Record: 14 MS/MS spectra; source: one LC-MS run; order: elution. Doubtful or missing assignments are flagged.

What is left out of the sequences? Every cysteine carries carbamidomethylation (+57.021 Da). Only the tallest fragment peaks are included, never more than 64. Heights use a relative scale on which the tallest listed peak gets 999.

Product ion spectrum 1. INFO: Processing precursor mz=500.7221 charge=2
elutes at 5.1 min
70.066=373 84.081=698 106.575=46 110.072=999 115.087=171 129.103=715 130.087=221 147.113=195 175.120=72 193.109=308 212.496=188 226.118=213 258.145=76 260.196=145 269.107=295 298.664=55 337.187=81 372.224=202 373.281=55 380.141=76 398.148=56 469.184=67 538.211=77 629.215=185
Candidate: HMEACPQK [90%]
Theoretical neutral mass: 999.4266 Da
Measured neutral mass: 999.430 Da
Fragment annotation: {"y1+": 147.113, "y3+": 372.224, "b2+": 269.107, "b3+": 398.148, "b4+": 469.184, "b5+": 629.215, "y1-H2O+": 129.103, "y1-NH3+": 130.087, "y2-NH3+": 258.145, "b3-H2O+": 380.141, "int(PQ)": 226.118, "immonium P": 70.066, "immonium K-NH3": 84.081, "immonium H": 110.072}

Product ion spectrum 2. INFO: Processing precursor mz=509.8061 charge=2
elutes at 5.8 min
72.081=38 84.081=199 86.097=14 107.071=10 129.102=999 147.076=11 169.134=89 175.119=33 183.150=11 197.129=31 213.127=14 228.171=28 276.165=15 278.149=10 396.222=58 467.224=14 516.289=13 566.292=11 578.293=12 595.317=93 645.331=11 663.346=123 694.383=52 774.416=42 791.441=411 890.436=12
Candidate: VKPVYREK [75%]
Measured neutral mass: 1017.598 Da
Fragment annotation: {"y4+": 595.317, "y5+": 694.383, "y6+": 791.441, "y6++": 396.222, "b2+": 228.171, "y1-H2O+": 129.102, "y4-NH3+": 578.293, "y6-NH3+": 774.416, "int(PVYR)": 516.289, "int(PVYRE)": 645.331, "immonium V": 72.081, "immonium K-NH3": 84.081}

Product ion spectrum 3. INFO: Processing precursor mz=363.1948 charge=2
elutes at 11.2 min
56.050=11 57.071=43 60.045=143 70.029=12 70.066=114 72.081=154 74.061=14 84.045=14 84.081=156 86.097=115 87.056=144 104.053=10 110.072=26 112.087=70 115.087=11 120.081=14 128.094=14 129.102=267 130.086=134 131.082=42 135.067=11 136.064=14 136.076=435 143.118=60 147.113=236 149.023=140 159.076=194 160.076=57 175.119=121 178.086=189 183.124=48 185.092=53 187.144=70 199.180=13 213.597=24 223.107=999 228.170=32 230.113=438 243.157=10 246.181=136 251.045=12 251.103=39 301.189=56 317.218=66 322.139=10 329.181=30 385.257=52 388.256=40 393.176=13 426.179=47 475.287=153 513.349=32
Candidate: SYSAAVK [85%]
Theoretical neutral mass: 724.3756 Da
From protein: Phosphomannomutase / phosphoglucomutase (SAMN04488557_4163, A0A1I7NWU2)
Measured neutral mass: 724.375 Da
Fragment annotation: {"y1+": 147.113, "y2+": 246.181, "y3+": 317.218, "y4+": 388.256, "y5+": 475.287, "b2+": 251.103, "y1-H2O+": 129.102, "y1-NH3+": 130.086, "y2-H2O+": 228.170, "a1+": 60.045, "a2+": 223.107, "int(SA-CO)": 131.082, "int(SA)": 159.076, "int(SAA)": 230.113, "int(YSA)": 322.139, "int(SAAV)": 329.181, "int(YSAA)": 393.176, "immonium V": 72.081, "immonium K-NH3": 84.081, "immonium Y": 136.076}

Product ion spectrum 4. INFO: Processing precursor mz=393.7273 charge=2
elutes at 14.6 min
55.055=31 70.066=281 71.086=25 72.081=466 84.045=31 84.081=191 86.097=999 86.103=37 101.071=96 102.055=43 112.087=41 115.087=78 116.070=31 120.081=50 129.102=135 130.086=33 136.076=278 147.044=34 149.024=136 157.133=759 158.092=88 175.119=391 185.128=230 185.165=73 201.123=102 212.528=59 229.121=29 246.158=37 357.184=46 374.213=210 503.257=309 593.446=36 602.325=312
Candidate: ALVEQAR [80%]
Measured neutral mass: 785.440 Da
Fragment annotation: {"y1+": 175.119, "y2+": 246.158, "y3+": 374.213, "y4+": 503.257, "y5+": 602.325, "b2+": 185.128, "y1-NH3+": 158.092, "y3-NH3+": 357.184, "a2+": 157.133, "immonium V": 72.081, "immonium E-H2O": 84.045, "immonium L/I": 86.097, "immonium Q": 101.071, "immonium E": 102.055, "immonium R-NH3": 112.087}

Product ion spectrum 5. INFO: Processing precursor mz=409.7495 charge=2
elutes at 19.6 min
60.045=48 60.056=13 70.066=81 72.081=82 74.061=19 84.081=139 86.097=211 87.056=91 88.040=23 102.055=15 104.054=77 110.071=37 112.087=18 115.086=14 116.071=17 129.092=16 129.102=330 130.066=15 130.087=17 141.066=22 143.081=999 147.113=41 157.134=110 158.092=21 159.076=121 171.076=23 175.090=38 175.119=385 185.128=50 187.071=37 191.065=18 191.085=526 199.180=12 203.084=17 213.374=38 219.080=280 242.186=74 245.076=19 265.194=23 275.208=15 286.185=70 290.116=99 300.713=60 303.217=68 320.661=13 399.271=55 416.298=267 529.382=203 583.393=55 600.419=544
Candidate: MASLLKR [70%]
Measured neutral mass: 817.484 Da
Fragment annotation: {"y1+": 175.119, "y2+": 303.217, "y3+": 416.298, "y4+": 529.382, "y4++": 265.194, "b2+": 203.084, "b3+": 290.116, "y1-NH3+": 158.092, "y2-NH3+": 286.185, "y3-NH3+": 399.271, "a2+": 175.090, "immonium S": 60.045, "immonium K-NH3": 84.081, "immonium L/I": 86.097, "immonium M": 104.054, "immonium R-NH3": 112.087}

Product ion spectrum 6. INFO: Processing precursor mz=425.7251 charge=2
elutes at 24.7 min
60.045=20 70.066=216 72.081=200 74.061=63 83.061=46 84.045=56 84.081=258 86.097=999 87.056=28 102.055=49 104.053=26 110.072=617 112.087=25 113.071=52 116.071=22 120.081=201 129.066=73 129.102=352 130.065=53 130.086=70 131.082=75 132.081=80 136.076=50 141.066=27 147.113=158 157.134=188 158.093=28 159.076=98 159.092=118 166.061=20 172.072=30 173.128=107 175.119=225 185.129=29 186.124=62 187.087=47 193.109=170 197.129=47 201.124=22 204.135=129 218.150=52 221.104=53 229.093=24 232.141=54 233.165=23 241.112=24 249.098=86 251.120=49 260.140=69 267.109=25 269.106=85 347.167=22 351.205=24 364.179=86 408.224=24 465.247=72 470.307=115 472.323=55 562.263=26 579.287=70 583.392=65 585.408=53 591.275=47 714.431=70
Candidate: ASLNGGFGK [99%]
Theoretical neutral mass: 849.4345 Da
Measured neutral mass: 849.436 Da
Fragment annotation: {"y1+": 147.113, "y2+": 204.135, "y3+": 351.205, "y4+": 408.224, "y5+": 465.247, "y6+": 579.287, "b2+": 159.076, "y1-H2O+": 129.102, "y1-NH3+": 130.086, "y2-H2O+": 186.124, "y6-NH3+": 562.263, "b2-H2O+": 141.066, "a2+": 131.082, "int(NGG)": 229.093, "immonium S": 60.045, "immonium K-NH3": 84.081, "immonium L/I": 86.097, "immonium N": 87.056, "immonium F": 120.081}

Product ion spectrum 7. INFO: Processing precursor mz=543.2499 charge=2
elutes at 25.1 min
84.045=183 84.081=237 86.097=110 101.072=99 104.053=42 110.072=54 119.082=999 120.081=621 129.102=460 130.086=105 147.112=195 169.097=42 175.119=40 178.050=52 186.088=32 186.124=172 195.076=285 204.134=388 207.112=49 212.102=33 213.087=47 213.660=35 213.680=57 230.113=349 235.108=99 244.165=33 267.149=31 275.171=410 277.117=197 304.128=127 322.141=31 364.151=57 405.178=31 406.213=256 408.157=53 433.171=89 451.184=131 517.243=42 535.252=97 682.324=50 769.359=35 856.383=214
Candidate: TQASFEM(ox)AGK [70%]
Measured neutral mass: 1084.485 Da
Fragment annotation: {"y1+": 147.112, "y2+": 204.134, "y3+": 275.171, "y8+": 856.383, "b2+": 230.113, "b5+": 535.252, "y1-H2O+": 129.102, "y1-NH3+": 130.086, "y2-H2O+": 186.124, "y4-NH3+": 405.178, "b2-H2O+": 212.102, "b2-NH3+": 213.087, "b5-H2O+": 517.243, "int(SFE)": 364.151, "immonium E-H2O": 84.045, "immonium K-NH3": 84.081, "immonium Q": 101.072, "immonium M": 104.053, "immonium F": 120.081}

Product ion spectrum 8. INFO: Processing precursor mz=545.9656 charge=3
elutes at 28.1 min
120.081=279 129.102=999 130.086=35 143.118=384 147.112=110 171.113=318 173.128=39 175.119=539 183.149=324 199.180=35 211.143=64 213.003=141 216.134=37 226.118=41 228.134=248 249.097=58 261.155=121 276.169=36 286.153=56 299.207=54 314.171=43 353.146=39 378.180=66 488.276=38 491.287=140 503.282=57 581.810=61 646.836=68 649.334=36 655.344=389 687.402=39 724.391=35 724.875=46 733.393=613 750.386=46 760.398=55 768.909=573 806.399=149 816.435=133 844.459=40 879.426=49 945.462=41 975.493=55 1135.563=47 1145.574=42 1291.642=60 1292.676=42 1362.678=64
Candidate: no peptide assigned
Measured neutral mass: 1634.875 Da

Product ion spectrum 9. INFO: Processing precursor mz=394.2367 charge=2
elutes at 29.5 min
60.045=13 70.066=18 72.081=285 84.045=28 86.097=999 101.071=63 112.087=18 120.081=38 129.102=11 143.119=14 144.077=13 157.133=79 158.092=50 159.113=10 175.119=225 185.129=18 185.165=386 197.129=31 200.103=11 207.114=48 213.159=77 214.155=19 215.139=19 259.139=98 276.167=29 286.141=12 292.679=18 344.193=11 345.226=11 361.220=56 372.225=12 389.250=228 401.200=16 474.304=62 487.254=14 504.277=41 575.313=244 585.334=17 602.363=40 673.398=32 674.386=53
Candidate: LVADITR [70%] / VLADITR [25%]
Measured neutral mass: 786.459 Da
Fragment annotation under the best match: {"y1+": 175.119, "y2+": 276.167, "y3+": 389.250, "y4+": 504.277, "y5+": 575.313, "y6+": 674.386, "b2+": 213.159, "y1-NH3+": 158.092, "y2-NH3+": 259.139, "y3-NH3+": 372.225, "y4-NH3+": 487.254, "a2+": 185.165, "int(IT-H2O)": 197.129, "int(IT)": 215.139, "int(VAD)": 286.141, "int(ADIT)": 401.200, "immonium V": 72.081, "immonium L/I": 86.097, "immonium R-NH3": 112.087}

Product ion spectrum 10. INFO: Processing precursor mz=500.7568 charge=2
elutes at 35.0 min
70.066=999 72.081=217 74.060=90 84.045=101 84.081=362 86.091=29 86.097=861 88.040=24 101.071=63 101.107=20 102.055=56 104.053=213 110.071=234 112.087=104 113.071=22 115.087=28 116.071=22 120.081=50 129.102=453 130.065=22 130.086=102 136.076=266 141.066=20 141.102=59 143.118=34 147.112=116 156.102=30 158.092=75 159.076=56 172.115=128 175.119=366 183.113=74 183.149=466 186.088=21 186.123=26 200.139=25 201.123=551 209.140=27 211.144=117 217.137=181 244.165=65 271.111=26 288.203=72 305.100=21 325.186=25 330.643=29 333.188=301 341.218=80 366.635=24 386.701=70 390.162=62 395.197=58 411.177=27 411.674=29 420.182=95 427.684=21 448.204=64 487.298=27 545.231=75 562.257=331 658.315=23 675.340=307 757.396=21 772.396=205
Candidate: DIPLNDTGR [75%]
Measured neutral mass: 999.499 Da
Fragment annotation: {"y1+": 175.119, "y3+": 333.188, "y5+": 562.257, "y6+": 675.340, "y7+": 772.396, "y7++": 386.701, "y1-NH3+": 158.092, "y5-NH3+": 545.231, "y6-NH3+": 658.315, "a1+": 88.040, "a2+": 201.123, "int(TG-H2O)": 141.066, "int(TG)": 159.076, "int(IP-CO)": 183.149, "int(IP)": 211.144, "int(PLN)": 325.186, "immonium P": 70.066, "immonium T": 74.060, "immonium L/I": 86.097, "immonium R-NH3": 112.087}

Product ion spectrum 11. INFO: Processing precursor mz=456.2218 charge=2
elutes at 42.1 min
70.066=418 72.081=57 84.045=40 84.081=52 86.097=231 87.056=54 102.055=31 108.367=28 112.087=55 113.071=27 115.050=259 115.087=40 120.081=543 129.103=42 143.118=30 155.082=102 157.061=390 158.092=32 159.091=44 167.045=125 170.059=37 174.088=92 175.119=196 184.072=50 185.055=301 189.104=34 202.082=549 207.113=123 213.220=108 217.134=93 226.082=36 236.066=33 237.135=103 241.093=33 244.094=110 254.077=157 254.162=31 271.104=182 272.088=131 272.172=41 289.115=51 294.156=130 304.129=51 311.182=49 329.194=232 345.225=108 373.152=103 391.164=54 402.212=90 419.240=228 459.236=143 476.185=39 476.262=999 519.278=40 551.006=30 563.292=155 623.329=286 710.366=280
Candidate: SNSFGPRF [75%]
Measured neutral mass: 910.429 Da
Fragment annotation: {"y3+": 419.240, "y4+": 476.262, "y5+": 623.329, "y6+": 710.366, "b2+": 202.082, "b3+": 289.115, "y3-NH3+": 402.212, "y4-NH3+": 459.236, "b2-H2O+": 184.072, "b2-NH3+": 185.055, "b3-H2O+": 271.104, "b3-NH3+": 272.088, "a2+": 174.088, "int(GP)": 155.082, "int(PR)": 254.162, "int(GPR)": 311.182, "immonium P": 70.066, "immonium N": 87.056, "immonium R-NH3": 112.087, "immonium F": 120.081}

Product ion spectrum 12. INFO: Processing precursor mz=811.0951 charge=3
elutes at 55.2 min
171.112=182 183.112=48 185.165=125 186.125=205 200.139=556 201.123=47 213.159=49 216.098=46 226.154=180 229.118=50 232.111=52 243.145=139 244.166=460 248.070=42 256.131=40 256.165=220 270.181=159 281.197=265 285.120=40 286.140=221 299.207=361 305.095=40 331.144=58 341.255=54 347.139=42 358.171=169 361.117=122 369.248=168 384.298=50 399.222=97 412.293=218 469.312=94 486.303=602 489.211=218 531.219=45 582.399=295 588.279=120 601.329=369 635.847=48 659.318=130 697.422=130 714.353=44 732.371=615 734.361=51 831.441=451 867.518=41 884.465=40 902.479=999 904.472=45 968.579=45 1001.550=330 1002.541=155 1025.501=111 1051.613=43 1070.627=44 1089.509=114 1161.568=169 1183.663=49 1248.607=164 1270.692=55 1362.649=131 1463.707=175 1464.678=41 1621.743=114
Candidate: no confident match
Measured neutral mass: 2430.263 Da

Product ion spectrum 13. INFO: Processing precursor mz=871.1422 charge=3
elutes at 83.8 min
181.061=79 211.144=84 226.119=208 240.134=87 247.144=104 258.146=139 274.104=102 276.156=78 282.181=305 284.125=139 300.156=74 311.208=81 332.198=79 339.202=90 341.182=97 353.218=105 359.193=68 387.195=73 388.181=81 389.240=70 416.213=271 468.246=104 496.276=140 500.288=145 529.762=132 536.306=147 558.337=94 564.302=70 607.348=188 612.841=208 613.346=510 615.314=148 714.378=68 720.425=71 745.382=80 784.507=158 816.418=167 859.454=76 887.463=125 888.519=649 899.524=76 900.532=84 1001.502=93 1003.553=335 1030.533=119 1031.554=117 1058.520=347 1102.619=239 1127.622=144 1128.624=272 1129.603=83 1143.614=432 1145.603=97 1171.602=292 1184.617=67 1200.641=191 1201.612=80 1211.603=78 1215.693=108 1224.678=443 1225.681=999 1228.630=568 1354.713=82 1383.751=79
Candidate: no peptide assigned
Measured neutral mass: 2610.405 Da

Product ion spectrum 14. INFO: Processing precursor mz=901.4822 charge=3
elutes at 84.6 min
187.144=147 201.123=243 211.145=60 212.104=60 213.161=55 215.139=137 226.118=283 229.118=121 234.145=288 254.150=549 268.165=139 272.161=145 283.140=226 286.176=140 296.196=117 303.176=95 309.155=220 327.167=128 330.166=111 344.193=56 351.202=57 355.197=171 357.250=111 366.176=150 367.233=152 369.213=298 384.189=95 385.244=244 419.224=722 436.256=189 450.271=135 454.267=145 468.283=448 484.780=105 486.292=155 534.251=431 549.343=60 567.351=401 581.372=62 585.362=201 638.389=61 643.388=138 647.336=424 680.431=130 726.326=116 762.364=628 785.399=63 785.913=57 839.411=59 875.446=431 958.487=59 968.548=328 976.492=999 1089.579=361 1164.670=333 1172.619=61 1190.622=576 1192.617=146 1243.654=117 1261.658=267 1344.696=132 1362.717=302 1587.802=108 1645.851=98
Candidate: VTALTVIAGTMGPQSATLTLDIEGQSK [90%]
Theoretical neutral mass: 2701.4208 Da
From protein: 2-isopropylmalate synthase (leuA, N0B7V7)
Measured neutral mass: 2701.425 Da
Fragment annotation: {"y2+": 234.145, "y4+": 419.224, "y13+": 1362.717, "b2+": 201.123, "b3+": 272.161, "b4+": 385.244, "b5+": 486.292, "b6+": 585.362, "y3-H2O+": 344.193, "y13-H2O+": 1344.696, "b3-H2O+": 254.150, "b4-H2O+": 367.233, "b5-H2O+": 468.283, "b6-H2O+": 567.351, "b7-H2O+": 680.431, "a4+": 357.250, "int(TAL-H2O)": 268.165, "int(GPQ)": 283.140, "int(TAL)": 286.176, "int(TLD)": 330.166, "int(PQSA)": 384.189}

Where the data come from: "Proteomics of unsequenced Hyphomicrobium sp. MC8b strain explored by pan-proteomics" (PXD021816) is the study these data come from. The analysed material came from Hyphomicrobium sp. MC8b. Recorded for this sample: strain: MC8b; material: cells; medium: mineral minimal medium; time: exponential phase; genome: PRJEB40967. Protein digestion was performed with trypsin. Acquisition was done on Q Exactive HF.